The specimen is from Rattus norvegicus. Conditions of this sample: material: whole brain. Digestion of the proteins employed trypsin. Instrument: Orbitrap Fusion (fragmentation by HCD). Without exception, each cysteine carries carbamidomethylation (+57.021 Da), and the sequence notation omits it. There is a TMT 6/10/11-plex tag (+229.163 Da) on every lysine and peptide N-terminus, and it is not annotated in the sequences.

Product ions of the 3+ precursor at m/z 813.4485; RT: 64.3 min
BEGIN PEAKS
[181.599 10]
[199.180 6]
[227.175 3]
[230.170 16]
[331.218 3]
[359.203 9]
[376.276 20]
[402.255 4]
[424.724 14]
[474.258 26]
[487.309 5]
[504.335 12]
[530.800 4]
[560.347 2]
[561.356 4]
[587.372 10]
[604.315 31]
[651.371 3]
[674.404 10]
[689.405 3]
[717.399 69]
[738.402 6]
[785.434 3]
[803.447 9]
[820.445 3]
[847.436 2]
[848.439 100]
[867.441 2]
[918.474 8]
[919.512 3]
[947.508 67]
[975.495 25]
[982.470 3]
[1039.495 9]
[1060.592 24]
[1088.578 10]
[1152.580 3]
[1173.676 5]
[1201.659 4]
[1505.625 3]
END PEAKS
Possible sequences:
1) TASDLMVLLLLGDESM[Oxidation]QK | almost certain, 99%
Formula: C100[13C]8H186N22[15N]2O34S2 | Calculated monoisotopic mass: 2437.3214 Da | Precursor error: +0.9 ppm | Explained intensity: 86% | Bond coverage: 16 of 17 | Source protein: Rap1 GTPase-GDP dissociation stimulator 1 (Rap1gds1, A0A0G2K1D2) | Taxon: Rattus norvegicus | Neutral mass: 2437.324 Da | Stretches of unproven order: S3-D4
Ions assigned: 376.276 is y1; 504.335 is y2; 651.371 is y3; 738.402 is y4; 867.441 is y5; 982.470 is y6; 1039.495 is y7; 1152.580 is y8; 331.218 is b1; 402.255 is b2; 604.315 is b4; 717.399 is b5; 848.439 is b6; 947.508 is b7; 1060.592 is b8; 1173.676 is b9; 487.309 is y2-NH3; 587.372 is y3-CH4SO; 674.404 is y4-CH4SO; 803.447 is y5-CH4SO; 918.474 is y6-CH4SO; 975.495 is y7-CH4SO; 1088.578 is y8-CH4SO; 1201.659 is y9-CH4SO; 689.405 is a5; 820.445 is a6; 919.512 is a7; 199.180 is LL-CO internal; 227.175 is LL internal; 230.170 is cleaved tag